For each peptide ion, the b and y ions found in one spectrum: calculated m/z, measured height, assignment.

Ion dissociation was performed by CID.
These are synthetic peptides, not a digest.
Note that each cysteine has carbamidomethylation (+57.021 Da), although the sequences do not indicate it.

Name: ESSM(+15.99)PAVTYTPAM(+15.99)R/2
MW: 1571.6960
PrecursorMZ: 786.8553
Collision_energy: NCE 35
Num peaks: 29
304.114 1 b3
322.154 1 y2
393.191 1 y3
428.205 1 y7^2+
451.149 6 b4
490.244 38 y4
513.258 1 y9^2+
548.202 2 b5
561.784 10 y10^2+
591.292 26 y5
619.239 4 b6
635.302 5 y11^2+
678.818 5 y12^2+
718.308 25 b7
722.334 4 y13^2+
754.355 57 y6
819.355 4 b8
855.403 100 y7
954.471 15 y8
982.419 8 b9
1025.508 3 y9
1083.466 12 b10
1122.561 45 y10
1180.519 1 b11
1251.556 1 b12
1269.597 1 y11
1356.629 1 y12
1398.592 2 b13
1443.661 1 y13

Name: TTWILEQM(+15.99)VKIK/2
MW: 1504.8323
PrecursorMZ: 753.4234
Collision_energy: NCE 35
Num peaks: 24
260.197 11 y2
381.731 1 y6^2+
388.292 15 y3
389.182 23 b3
446.252 1 y7^2+
487.360 11 y4
502.266 19 b4
559.336 12 y9^2+
615.350 12 b5
634.396 16 y5
652.376 100 y10^2+
680.371 8 b11^2+
702.900 13 y11^2+
744.393 53 b6
762.454 19 y6
872.451 5 b7
891.497 64 y7
1004.581 88 y8
1019.487 9 b8
1117.665 30 y9
1118.555 42 b9
1246.650 7 b10
1303.744 7 y10
1359.734 32 b11

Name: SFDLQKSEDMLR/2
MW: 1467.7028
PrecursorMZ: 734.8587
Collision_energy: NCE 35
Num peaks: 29
235.108 5 b2
288.203 3 y2
350.135 50 b3
360.190 1 b6^2+
419.243 51 y3
439.724 3 y7^2+
463.219 15 b4
468.227 1 b8^2+
503.753 2 y8^2+
525.741 1 b9^2+
534.270 20 y4
560.295 33 y9^2+
591.261 10 b10^2+
591.277 10 b5
617.808 37 y10^2+
647.803 2 b11^2+
663.313 17 y5
691.343 10 y11^2+
719.372 11 b6
750.345 100 y6
806.404 8 b7
878.440 79 y7
935.447 5 b8
1006.499 34 y8
1050.474 37 b9
1119.583 10 y9
1181.514 4 b10
1234.610 8 y10
1294.598 5 b11

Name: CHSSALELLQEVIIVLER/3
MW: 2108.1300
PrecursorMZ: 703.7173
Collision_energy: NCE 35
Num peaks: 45
209.126 1 y3^2+
272.103 6 b5^2+
298.097 2 b2
304.162 33 y2
315.203 2 y5^2+
328.645 4 b6^2+
385.129 3 b3
393.166 4 b7^2+
417.246 54 y3
421.279 4 y7^2+
449.708 11 b8^2+
472.161 5 b4
485.800 6 y8^2+
506.250 25 b9^2+
516.314 77 y4
543.198 6 b5
549.830 7 y9^2+
570.279 24 b10^2+
606.372 7 y10^2+
629.398 61 y5
634.801 62 b11^2+
656.282 9 b6
662.914 16 y11^2+
684.335 94 b12^2+
740.877 43 b13^2+
742.482 66 y6
783.977 7 y13^2+
785.325 10 b7
797.419 75 b14^2+
819.495 7 y14^2+
841.551 28 y7
846.953 100 b15^2+
863.011 2 y15^2+
898.409 19 b8
903.495 74 b16^2+
968.016 4 b17^2+
970.593 21 y8
975.057 1 y17^2+
1011.493 9 b9
1098.652 14 y9
1139.551 4 b10
1211.736 1 y10
1367.662 1 b12
1480.746 1 b13
1637.984 1 y14

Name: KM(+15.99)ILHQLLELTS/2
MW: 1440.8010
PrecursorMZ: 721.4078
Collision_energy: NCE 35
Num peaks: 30
207.098 1 y2
276.138 1 b2
320.182 1 y3
384.215 1 b6^2+
389.222 1 b3
440.757 2 b7^2+
449.224 2 y4
470.759 1 y8^2+
497.299 5 b8^2+
502.306 3 b4
527.301 1 y9^2+
561.821 36 b9^2+
562.308 36 y5
583.843 1 y10^2+
618.363 81 b10^2+
639.365 6 b5
657.360 1 y11^2+
668.886 100 b11^2+
675.392 2 y6
767.423 4 b6
803.451 2 y7
880.507 7 b7
940.510 5 y8
993.591 13 b8
1053.594 1 y9
1122.634 9 b9
1166.678 1 y10
1235.718 4 b10
1313.713 2 y11
1336.766 1 b11